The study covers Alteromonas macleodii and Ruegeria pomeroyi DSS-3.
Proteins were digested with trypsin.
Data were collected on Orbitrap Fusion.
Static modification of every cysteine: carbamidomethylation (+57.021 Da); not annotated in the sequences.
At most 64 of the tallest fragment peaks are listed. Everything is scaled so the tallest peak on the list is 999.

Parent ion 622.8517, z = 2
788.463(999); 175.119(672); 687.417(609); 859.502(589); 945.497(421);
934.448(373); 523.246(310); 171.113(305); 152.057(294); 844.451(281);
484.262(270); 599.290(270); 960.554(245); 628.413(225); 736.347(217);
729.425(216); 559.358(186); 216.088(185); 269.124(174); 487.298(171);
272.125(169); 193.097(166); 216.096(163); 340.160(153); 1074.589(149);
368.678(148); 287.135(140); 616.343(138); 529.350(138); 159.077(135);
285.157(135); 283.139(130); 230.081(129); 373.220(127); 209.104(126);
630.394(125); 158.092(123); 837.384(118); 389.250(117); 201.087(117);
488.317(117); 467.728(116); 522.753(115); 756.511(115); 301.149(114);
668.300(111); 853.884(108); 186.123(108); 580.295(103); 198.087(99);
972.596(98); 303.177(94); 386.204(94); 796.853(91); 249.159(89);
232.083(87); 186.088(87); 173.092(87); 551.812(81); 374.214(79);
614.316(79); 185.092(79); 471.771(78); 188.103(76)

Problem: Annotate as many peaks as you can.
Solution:
788.46 y8
175.12 y1
687.42 y7
859.50 y9
171.11 b2
960.55 y10
559.36 y5
269.12 int ANT-H2O
1074.59 y11
287.14 int ANT
285.16 b3
630.39 y6
158.09 y1-NH3
389.25 y3
488.32 y4
301.15 int ATGA
386.20 b4
471.77 y10-H2O++

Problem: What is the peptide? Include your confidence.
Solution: VANTATGAAVTLR [almost certain, 99%]
Likely interfering peptide: TGYM[+15.9949]TTIHAYTGDQPTHDTAHR (4+), giving b2 159.08, y4 484.26, y5 599.29, y6 736.35, y8 934.45